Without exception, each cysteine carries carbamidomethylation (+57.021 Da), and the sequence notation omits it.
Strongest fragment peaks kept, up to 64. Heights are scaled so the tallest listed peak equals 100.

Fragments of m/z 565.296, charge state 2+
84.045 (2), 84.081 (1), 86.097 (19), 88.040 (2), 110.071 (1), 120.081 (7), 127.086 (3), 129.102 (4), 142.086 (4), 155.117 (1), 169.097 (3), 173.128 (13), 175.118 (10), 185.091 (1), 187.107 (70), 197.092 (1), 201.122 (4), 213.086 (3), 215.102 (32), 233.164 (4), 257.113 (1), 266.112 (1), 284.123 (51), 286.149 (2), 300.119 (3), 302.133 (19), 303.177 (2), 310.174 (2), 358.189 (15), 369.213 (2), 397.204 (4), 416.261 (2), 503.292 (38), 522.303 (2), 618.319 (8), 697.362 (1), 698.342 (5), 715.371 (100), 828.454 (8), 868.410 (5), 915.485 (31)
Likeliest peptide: DVSLPDSLQR
Confidence in the match: confident
Close rivals: n/a
Chemical formula: C47H80N14O18 | Intensity explained: 91% | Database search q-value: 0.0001 | Precursor neutral mass: 1128.577 Da | Stretches of unproven order: D1-V2
Annotation:
84.045 2 Q-NH3 immonium
84.081 1 none
86.097 19 L/I immonium
88.040 2 a1
110.071 1 none
120.081 7 none
127.086 3 none
129.102 4 none
142.086 4 none
155.117 1 none
169.097 3 none
173.128 13 internal SL-CO
175.118 10 y1
185.091 1 internal PD-CO
187.107 70 a2
197.092 1 b2-H2O
201.122 4 internal SL
213.086 3 internal PD
215.102 32 b2
233.164 4 none
257.113 1 none
266.112 1 none
284.123 51 b3-H2O
286.149 2 y2-NH3
300.119 3 internal PDS
302.133 19 b3
303.177 2 y2
310.174 2 none
358.189 15 y6++
369.213 2 none
397.204 4 b4-H2O
416.261 2 y3
503.292 38 y4
522.303 2 none
618.319 8 y5
697.362 1 y6-H2O
698.342 5 y6-NH3
715.371 100 y6
828.454 8 y7
868.410 5 none
915.485 31 y8

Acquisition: Species listed for the study: Aedes aegypti and Dengue virus. The peptides result from digestion with trypsin.